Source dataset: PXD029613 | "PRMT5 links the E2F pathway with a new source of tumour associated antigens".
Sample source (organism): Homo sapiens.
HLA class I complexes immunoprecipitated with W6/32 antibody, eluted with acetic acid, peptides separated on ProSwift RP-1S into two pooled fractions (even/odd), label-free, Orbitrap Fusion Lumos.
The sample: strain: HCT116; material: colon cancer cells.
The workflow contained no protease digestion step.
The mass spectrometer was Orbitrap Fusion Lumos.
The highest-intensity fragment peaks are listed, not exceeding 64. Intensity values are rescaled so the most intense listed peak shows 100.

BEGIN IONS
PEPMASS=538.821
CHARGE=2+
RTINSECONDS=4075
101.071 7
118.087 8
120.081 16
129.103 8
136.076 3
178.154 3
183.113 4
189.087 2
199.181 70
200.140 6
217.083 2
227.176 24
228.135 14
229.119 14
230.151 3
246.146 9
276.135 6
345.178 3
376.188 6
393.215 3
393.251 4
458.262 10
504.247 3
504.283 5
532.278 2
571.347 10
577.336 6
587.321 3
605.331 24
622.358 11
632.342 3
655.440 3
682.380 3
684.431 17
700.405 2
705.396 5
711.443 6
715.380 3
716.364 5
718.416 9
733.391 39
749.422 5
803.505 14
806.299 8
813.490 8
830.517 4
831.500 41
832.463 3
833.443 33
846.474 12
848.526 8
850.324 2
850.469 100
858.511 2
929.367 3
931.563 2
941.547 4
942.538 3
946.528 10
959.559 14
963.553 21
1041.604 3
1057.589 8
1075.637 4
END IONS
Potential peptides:
#1 IITKDLFQV, probability 99%
Calculated monoisotopic mass: 1075.6277 Da
Cleavages seen: 7 of 8
Protein: Cytoplasmic dynein 1 heavy chain 1 (DYNC1H1, Q14204)
Observed mass: 1075.627 Da
Order not fixed by the main ion series: K4-D5
Assignments:
y1 118.087
y2 246.146
y3 393.215
y6 749.422
y7 850.469
y8 963.553
b2 227.176
b5 571.347
b6 684.431
b7 831.500
b8 959.559
y2-H2O 228.135
y2-NH3 229.119
y3-NH3 376.188
y7-H2O 832.463
y7-NH3 833.443
y8-NH3 946.528
b7-H2O 813.490
b8-H2O 941.547
b8-NH3 942.538
a2 199.181
a7 803.505
a8 931.563
internal TK 230.151
internal FQ 276.135
internal TKD 345.178
internal ITKD 458.262
internal DLFQ 504.247
internal KDLF 504.283
immonium Q 101.071
immonium F 120.081